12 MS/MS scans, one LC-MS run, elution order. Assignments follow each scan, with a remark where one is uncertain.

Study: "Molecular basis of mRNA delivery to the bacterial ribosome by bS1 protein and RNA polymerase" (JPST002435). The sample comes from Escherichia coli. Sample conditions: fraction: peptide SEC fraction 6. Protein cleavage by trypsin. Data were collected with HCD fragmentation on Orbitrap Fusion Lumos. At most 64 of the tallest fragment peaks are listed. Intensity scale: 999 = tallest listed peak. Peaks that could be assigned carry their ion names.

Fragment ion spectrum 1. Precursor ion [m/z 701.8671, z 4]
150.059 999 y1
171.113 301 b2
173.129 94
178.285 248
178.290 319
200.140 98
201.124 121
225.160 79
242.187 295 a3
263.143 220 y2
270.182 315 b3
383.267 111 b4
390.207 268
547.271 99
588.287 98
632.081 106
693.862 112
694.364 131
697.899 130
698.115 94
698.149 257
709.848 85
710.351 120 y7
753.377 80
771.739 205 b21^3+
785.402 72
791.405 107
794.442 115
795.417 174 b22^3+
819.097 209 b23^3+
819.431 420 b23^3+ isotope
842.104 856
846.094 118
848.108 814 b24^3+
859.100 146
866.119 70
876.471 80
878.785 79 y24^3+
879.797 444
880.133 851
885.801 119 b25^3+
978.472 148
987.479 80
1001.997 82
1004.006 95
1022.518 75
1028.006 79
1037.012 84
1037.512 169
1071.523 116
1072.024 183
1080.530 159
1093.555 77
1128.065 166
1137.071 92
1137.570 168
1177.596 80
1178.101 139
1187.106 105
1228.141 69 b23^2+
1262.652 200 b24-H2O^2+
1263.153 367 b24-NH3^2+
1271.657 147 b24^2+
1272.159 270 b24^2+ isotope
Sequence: VAVLSVTEGEDKPLKYPHMFAAASLM, probability 90%
Precursor error: +3.7 ppm
Backbone bonds with an ion: 9 of 25
Peptide ends: one end was not made by the enzyme

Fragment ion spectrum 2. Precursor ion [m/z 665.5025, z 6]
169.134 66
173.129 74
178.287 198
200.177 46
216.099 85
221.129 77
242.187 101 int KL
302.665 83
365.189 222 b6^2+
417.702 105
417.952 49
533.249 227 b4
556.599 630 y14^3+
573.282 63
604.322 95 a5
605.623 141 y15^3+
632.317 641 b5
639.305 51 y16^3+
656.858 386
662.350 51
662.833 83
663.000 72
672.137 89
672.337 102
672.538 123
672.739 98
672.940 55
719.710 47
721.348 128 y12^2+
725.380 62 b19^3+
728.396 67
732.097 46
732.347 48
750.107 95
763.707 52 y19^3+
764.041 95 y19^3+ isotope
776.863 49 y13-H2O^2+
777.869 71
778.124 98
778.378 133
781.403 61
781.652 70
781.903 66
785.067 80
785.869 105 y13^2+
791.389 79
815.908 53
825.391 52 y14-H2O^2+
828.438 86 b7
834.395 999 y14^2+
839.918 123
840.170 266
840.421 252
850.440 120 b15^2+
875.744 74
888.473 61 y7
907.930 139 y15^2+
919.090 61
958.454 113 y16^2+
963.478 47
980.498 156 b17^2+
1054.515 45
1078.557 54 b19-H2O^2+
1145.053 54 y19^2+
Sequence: DRFNVPVSDADIEKLPYITFPEGSE[+14.0157]EHTYLHAQR, probability 20%; or DRFNVPVSDADIEKLPYITFPEGSEE[+14.0157]HTYLHAQR, probability 20%
The doubt is over which residue is modified.

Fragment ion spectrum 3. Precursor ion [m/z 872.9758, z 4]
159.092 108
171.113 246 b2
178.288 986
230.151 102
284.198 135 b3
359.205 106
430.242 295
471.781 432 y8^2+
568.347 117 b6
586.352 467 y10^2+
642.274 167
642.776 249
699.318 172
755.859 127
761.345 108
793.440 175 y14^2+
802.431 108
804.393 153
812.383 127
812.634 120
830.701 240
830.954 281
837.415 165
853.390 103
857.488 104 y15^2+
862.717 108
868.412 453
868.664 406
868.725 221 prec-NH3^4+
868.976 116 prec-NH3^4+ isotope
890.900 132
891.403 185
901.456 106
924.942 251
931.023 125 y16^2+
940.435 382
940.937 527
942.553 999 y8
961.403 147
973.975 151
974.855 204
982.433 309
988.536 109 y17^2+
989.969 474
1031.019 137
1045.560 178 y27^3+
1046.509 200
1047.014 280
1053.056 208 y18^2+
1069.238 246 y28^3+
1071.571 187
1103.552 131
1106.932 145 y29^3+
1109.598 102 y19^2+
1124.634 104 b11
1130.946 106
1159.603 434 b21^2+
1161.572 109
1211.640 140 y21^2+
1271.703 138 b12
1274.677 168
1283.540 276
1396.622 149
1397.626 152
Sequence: VAIANVLKEEGFIEDFKVE[+14.0157]GDTKPELELTLK, probability 25%; or VAIANVLKEEGFIEDFKVEGD[+14.0157]TKPELELTLK, probability 10%
The doubt is over which residue is modified.

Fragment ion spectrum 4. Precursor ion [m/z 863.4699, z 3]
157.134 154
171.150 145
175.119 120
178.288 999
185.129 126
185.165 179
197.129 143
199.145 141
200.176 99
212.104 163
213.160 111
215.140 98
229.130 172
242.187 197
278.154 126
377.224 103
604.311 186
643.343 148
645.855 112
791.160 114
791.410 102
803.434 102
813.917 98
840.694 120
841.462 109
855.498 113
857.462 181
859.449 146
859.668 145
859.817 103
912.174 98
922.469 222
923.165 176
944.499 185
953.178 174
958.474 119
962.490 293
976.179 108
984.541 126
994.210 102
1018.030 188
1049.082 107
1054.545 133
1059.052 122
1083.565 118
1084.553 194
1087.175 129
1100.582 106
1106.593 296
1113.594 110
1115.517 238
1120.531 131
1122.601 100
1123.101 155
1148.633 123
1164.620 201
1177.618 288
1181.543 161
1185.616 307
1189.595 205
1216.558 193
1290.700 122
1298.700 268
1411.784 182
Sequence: unidentified

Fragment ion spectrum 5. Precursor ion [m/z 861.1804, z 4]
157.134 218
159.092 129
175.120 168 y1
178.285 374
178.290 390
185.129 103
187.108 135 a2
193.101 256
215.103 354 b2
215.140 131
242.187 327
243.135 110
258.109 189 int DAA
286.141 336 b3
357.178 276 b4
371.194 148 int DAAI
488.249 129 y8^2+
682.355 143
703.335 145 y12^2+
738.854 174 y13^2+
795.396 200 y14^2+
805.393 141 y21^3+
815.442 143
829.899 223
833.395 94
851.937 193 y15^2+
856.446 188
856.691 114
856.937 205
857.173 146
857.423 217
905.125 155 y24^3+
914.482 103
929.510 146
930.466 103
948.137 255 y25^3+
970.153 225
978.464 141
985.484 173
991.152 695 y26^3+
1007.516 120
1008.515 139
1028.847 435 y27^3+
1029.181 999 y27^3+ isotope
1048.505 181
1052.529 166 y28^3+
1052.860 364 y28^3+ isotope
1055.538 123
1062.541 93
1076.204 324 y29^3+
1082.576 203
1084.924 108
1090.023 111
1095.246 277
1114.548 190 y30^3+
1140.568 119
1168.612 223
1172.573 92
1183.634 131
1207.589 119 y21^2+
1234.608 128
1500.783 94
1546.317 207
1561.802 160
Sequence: VDAAIEESVIAHM[+15.9949]NELLIALSDDAELSREDR picked at isotope +1, probability 85%
Backbone bonds with an ion: 14 of 30

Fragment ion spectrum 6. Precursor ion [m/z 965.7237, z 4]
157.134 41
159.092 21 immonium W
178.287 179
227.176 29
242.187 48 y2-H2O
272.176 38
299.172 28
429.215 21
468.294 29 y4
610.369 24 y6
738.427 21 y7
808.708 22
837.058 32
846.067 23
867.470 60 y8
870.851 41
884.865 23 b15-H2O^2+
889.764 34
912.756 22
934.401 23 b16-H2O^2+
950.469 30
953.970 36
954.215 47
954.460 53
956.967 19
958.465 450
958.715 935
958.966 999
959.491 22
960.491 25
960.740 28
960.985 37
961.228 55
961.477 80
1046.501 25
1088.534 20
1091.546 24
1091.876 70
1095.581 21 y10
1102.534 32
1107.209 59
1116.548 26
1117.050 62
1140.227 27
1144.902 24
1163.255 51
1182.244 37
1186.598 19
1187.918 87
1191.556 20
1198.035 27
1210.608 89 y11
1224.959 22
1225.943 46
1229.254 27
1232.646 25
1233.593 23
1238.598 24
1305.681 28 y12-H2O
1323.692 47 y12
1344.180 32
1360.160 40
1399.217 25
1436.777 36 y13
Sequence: M[+15.9949]SMGHEVVGHWFNEEVKEN[-17.0265]LALLDEVEQAAHALK, probability 10%; or M[+15.9949]SMGHEVVGHWFN[-17.0265]EEVKENLALLDEVEQAAHALK, probability 10%; or MSM[+15.9949]GHEVVGHWFN[-17.0265]EEVKENLALLDEVEQAAHALK, probability 10%
The doubt is over which residue is modified.

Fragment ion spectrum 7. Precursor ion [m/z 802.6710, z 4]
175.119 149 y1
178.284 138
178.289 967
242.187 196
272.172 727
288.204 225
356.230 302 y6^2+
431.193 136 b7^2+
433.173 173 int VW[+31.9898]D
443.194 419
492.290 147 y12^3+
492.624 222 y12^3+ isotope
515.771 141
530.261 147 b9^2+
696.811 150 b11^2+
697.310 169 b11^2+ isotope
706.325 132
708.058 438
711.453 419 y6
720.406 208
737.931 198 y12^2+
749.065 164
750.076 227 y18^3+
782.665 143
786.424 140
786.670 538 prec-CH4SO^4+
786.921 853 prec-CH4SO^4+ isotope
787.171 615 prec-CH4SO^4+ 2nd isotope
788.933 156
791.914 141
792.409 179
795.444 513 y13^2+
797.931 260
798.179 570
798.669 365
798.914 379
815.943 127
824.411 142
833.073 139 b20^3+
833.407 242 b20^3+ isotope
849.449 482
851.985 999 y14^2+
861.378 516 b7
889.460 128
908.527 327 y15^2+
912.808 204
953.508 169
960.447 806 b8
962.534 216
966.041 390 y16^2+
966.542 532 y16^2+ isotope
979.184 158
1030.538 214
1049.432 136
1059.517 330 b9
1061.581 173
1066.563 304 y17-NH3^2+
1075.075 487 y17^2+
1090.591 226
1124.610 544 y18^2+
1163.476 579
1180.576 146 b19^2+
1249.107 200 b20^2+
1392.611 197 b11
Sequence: M[+15.9949]VEREEAVVW[+31.9898]DILDEVIREHPVLLNR, probability 40%

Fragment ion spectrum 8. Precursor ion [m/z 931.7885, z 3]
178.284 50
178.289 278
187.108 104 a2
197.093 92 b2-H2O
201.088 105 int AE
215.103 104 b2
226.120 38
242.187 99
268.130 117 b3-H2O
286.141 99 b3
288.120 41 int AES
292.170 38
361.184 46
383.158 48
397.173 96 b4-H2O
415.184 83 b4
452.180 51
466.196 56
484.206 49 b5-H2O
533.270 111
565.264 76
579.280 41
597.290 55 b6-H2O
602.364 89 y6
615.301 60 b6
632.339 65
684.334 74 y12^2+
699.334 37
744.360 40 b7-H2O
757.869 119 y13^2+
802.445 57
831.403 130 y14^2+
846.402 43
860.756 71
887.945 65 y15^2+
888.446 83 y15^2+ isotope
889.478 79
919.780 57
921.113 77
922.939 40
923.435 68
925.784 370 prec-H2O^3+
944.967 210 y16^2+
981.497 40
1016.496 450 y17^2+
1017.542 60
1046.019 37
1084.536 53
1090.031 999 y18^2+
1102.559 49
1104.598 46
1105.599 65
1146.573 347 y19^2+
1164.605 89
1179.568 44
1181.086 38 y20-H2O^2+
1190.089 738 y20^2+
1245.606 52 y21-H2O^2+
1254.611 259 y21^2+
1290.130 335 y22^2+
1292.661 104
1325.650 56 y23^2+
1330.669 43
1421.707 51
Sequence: E[+14.0157]AAESLFE[+14.0157]NLFFSEDRYDLSAVGR, probability 90%
Precursor error: +5.1 ppm
Backbone bonds with an ion: 13 of 23

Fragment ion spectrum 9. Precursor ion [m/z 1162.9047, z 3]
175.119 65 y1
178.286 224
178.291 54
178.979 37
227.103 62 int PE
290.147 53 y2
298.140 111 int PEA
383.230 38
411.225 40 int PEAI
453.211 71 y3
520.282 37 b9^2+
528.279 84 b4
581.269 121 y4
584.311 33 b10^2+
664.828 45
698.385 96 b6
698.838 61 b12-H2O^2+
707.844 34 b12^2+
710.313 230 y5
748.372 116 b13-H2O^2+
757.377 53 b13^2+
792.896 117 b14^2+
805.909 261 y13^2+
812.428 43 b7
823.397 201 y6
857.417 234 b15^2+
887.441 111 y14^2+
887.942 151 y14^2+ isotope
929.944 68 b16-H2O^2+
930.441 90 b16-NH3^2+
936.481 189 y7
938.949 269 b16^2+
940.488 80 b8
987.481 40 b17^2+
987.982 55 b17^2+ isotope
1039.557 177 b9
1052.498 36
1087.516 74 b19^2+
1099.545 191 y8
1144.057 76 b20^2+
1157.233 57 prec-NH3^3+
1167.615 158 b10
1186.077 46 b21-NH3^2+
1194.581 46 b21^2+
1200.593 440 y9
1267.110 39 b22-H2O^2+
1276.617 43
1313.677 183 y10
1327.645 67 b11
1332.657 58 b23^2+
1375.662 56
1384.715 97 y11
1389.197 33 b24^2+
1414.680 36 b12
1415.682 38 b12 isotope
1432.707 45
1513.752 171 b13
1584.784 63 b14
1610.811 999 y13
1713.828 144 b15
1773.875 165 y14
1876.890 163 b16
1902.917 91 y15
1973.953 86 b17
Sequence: RIE[+14.0157]DGINQVQC[+57.0215]SVAEYPEAITYLLEQYDR, probability 45%; or R[+14.0157]IEDGINQVQC[+57.0215]SVAEYPEAITYLLEQYDR, probability 25%; or RIED[+14.0157]GINQVQC[+57.0215]SVAEYPEAITYLLEQYDR, probability 20%
The doubt is over which residue is modified.

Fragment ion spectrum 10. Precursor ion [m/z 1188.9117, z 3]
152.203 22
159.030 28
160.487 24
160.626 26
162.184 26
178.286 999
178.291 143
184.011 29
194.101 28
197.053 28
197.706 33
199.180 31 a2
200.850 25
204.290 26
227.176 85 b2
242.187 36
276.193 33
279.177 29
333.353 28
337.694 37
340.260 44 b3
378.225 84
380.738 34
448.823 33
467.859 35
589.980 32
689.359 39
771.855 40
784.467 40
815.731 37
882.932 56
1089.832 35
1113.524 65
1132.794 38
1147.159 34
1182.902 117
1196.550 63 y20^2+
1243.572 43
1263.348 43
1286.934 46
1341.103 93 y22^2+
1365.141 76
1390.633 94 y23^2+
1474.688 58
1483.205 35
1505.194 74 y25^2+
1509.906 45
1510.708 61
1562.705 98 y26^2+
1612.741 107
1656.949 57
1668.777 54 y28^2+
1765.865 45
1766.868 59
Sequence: LILVDTQVC[+57.0215]EFIQNTPAFHNTPMLM[+15.9949]EAEER picked at isotope +2, probability 30%; or LILVDTQVC[+57.0215]EFIQNTPAFHNTPM[+15.9949]LMEAEER picked at isotope +2, probability 25%
The doubt is over which residue is modified.

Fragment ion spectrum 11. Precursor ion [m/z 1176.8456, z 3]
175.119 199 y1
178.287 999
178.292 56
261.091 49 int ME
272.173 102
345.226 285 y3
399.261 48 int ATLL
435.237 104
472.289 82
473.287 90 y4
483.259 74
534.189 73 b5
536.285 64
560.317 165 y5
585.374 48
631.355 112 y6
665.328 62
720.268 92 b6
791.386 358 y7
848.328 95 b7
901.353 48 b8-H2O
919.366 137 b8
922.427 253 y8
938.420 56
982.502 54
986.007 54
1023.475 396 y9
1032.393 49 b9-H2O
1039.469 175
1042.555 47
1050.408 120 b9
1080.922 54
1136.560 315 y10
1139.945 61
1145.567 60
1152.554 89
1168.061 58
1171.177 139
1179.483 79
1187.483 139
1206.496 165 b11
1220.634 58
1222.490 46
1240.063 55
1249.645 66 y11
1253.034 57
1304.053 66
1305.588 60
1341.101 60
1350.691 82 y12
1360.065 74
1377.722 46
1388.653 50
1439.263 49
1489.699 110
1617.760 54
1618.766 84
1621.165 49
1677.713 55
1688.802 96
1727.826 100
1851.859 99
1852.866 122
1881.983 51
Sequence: GSMEEWQAMGVM[+15.9949]NYEMESATLLTMC[+57.0215]ASQGLR picked at isotope +1, probability 65%; or GSMEEWQAMGVMN[+0.9840]YEM[+15.9949]ESATLLTMC[+57.0215]ASQGLR, probability 15%; or GSMEEWQAMGVM[+15.9949]N[+0.9840]YEMESATLLTMC[+57.0215]ASQGLR, probability 10%

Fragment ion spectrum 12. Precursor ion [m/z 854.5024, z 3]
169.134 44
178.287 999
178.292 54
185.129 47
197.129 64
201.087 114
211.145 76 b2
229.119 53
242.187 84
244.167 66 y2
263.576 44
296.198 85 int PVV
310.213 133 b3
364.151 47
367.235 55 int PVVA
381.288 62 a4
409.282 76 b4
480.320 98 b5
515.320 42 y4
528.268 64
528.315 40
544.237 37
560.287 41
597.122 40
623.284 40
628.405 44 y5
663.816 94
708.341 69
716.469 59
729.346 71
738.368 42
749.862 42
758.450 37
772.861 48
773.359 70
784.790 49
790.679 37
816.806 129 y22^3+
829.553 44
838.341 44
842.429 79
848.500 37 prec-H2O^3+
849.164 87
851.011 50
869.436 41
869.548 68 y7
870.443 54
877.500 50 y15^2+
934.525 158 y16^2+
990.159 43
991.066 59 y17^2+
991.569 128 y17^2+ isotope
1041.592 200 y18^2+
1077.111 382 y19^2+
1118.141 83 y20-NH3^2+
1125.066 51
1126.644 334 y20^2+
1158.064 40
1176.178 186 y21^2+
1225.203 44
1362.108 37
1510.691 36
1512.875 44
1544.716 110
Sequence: LPVVATLNELSEEALIQILKE[+14.0157]PK, probability 75%; or LPVVATLNELSEEALIQILK[+14.0157]EPK, probability 15%
The doubt is over which residue is modified.